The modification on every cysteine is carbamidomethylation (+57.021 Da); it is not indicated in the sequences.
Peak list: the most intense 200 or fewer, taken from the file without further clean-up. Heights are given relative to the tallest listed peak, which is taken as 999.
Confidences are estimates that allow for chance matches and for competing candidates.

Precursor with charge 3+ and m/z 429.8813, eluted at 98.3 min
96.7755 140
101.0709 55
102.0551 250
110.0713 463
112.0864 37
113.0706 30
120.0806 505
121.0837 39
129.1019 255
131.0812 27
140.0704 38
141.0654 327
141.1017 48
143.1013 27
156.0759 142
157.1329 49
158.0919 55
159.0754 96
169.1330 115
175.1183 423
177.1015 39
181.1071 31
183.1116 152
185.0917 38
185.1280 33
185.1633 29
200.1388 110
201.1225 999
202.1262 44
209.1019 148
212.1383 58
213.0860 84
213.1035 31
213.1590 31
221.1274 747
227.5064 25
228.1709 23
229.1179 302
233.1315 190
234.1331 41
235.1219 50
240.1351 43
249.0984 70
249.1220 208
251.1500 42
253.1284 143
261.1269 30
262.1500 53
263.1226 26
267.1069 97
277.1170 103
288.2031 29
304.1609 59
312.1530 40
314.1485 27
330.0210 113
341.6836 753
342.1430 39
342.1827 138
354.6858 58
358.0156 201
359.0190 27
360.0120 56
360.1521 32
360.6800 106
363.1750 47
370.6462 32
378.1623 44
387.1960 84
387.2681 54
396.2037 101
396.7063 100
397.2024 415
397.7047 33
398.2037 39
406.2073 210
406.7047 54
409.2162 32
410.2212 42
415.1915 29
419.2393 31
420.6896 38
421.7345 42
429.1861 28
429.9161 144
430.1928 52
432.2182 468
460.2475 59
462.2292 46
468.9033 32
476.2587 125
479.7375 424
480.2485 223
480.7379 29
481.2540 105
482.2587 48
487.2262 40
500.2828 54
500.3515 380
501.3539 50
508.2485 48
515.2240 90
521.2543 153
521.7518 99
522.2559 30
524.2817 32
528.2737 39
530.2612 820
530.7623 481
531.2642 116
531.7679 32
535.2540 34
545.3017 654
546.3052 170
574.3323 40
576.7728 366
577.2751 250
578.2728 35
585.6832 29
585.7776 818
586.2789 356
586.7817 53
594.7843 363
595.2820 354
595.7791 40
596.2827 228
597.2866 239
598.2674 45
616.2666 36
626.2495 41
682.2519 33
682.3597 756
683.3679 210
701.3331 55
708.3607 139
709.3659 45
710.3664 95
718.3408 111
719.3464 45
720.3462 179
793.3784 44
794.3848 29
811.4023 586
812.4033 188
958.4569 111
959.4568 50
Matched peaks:
175.1183  y(1) +R
304.1609  y(2) +E
432.2182  y(3) +Q
545.3017  y(4) +L
682.3597  y(5) +H
341.6836  y(5)^2+
811.4023  y(6) +E
406.2073  y(6)^2+
479.7375  y(7)^2+ +F
530.2612  y(8)^2+ +T
594.7843  y(9)^2+ +E
229.1179  b(2) +VE
158.0919  y(1)-NH3
415.1915  y(3)-NH3
528.2737  y(4)-NH3
397.2024  y(6)-H2O^2+
521.2543  y(8)-H2O^2+
585.7776  y(9)-H2O^2+
312.1530  b(3)-H2O
201.1225  a(2)
221.1274  internal TF-CO
249.0984  internal EH-H2O
249.1220  internal TF
251.1500  internal HL
267.1069  internal EH
277.1170  internal FE
360.1521  internal ETF-H2O
378.1623  internal ETF
508.2485  internal EHLQ
515.2240  internal TFEH
101.0709  immonium Q
102.0551  immonium E
110.0713  immonium H
112.0864  immonium R-NH3
120.0806  immonium F
121.0837  immonium F isotope
202.1262  a(2) isotope
342.1827  y(5)^2+ isotope
397.7047  y(6)-H2O^2+ isotope
406.7047  y(6)^2+ isotope
521.7518  y(8)-H2O^2+ isotope
522.2559  y(8)-H2O^2+ 2nd isotope
530.7623  y(8)^2+ isotope
531.2642  y(8)^2+ 2nd isotope
531.7679  y(8)^2+ 3rd isotope
546.3052  y(4) isotope
586.2789  y(9)-H2O^2+ isotope
586.7817  y(9)-H2O^2+ 2nd isotope
595.2820  y(9)^2+ isotope
595.7791  y(9)^2+ 2nd isotope
683.3679  y(5) isotope
812.4033  y(6) isotope
Candidates:
1) VETFEHLQER, probability 0.99
Modifications: none
Theoretical neutral mass: 1286.6255 Da
Precursor error: -2.7 ppm
Share of listed intensity explained: 64%
Cleavages seen: 9 of 9
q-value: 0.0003
Order not fixed by the main ion series: none

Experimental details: Enzymatic digestion was performed using trypsin. Instrument and fragmentation method: Q Exactive, HCD.